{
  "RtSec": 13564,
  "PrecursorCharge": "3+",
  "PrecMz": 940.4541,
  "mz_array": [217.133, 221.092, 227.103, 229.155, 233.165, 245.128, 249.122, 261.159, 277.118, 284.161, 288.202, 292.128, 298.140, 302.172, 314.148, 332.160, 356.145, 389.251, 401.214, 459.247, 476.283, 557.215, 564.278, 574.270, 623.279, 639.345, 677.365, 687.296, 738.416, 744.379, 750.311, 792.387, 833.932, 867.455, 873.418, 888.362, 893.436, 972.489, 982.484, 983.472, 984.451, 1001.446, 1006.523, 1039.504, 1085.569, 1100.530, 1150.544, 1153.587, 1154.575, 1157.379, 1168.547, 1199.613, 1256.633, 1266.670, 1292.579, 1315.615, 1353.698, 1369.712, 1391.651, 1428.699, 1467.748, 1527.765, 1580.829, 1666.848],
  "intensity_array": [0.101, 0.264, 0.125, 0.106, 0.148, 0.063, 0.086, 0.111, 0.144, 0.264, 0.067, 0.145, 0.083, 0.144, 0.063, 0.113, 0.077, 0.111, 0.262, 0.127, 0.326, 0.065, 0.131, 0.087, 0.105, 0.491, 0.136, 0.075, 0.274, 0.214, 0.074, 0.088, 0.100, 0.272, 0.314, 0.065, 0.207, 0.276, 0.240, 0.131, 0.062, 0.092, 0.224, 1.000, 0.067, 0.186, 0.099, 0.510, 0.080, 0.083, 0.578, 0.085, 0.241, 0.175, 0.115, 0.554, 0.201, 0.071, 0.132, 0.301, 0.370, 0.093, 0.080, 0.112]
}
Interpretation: GYAPFSPEENSLVLFEGDEVYSTIR
Est. probability: 99%
Elemental formula: C128H187N29O43; Calculated monoisotopic mass: 2818.3338 Da; Matched intensity: 56%; Cleavages seen: 15 of 24; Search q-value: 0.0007; Organism: Callithrix jacchus; Order taken from the database: G1-Y2, P4-S6, P7-L12, I24-R25
Explained peaks: 288.202 = y2, 389.251 = y3, 476.283 = y4, 639.345 = y5, 738.416 = y6, 867.455 = y7, 982.484 = y8, 1039.504 = y9, 1168.547 = y10, 1315.615 = y11, 1428.699 = y12, 1527.765 = y13, 221.092 = b2, 292.128 = b3, 623.279 = b6, 1292.579 = b12, 1391.651 = b13, 1150.544 = y10-H2O, 217.133 = internal PF-CO, 227.103 = internal PE, 233.165 = internal LF-CO, 245.128 = internal PF, 249.122 = internal FE-CO, 261.159 = internal LF, 277.118 = internal FE, 284.161 = internal STI-H2O, 302.172 = internal STI, 332.160 = internal YAP, 356.145 = internal PEE, 687.296 = internal PFSPEE

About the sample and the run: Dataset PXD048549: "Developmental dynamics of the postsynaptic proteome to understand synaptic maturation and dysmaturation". Species in the dataset: Callithrix jacchus and Mus musculus. Recorded for this sample: health: normal; time: adult; extract: postsynaptic density fraction. The proteins underwent trypsin digestion. Instrument and fragmentation method: Q Exactive HF-X, HCD.